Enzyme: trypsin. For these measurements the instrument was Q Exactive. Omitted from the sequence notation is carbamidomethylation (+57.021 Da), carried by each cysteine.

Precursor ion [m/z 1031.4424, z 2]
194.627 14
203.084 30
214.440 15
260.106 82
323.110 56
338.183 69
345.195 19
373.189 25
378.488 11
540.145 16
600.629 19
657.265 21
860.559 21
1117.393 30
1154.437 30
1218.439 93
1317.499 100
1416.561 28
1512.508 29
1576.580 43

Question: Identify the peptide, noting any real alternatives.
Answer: AMGLLCVVTNCGEGM[+15.9949]DYR (99%)

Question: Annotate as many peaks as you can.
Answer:
1317.499 y11
1218.439 y10
260.106 b3
338.183 y2
1117.393 y9
203.084 b2
1416.561 y12
373.189 b4
657.265 y5
345.195 a4